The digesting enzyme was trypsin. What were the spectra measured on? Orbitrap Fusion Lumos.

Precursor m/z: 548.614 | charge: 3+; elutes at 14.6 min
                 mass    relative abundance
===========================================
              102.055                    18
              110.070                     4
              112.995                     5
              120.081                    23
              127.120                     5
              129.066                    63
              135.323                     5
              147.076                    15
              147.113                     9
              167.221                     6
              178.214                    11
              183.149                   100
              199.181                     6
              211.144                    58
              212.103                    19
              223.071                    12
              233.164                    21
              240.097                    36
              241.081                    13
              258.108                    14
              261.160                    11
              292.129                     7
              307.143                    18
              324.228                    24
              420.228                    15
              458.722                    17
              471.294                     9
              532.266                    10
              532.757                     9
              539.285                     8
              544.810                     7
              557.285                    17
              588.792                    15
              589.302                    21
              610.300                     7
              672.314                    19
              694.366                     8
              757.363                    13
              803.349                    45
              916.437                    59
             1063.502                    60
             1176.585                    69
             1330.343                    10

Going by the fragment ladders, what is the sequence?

At charge 3+, a precursor m/z of 548.614 gives a neutral mass of 1642.820 Da.

In the y series, reading runs from the C-terminus and begins at water plus a proton (19.018):
y1 147.113: +128.095 = K
y2 307.143: +160.030 = C(+57.02)
y3 420.228: +113.085 = L/I
y4 557.285: +137.057 = H
y5 672.314: +115.029 = D
y6 803.349: +131.035 = M
y7 916.437: +113.088 = L/I
y8 1063.502: +147.065 = F
y9 1176.585: +113.083 = L/I
From the final y ion to the full peptide (MH+): 467.24 = residues left unassigned

Together the steps give <gap 467.24>LFLMDHLC(+57.02)K, with each open stretch written as its mass. I and L are not distinguished.

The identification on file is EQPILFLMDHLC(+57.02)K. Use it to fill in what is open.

467.24 = EQPI (calculated 467.238)
Its calculated mass is 1642.821 Da, and the precursor gives 1642.820.

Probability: 0.99
Assigned peaks:
- 183.15: int(PI-CO)
- 1176.59: y9+
- 1063.50: y8+
- 916.44: y7+
- 211.14: int(PI)
- 803.35: y6+
- 240.10: b2-H2O+
- 324.23: int(PIL)
- 120.08: Imm-F
- 233.16: int(LF-CO)
- 672.31: y5+
- 102.06: a1+
- 307.14: y2+
- 458.72: y7++
- 557.29: y4+
- 588.79: y9++
- 420.23: y3+
- 258.11: b2+
- 241.08: b2-NH3+
- 261.16: int(LF)
- 471.29: int(PILF)
- 147.11: y1+
- 110.07: Imm-H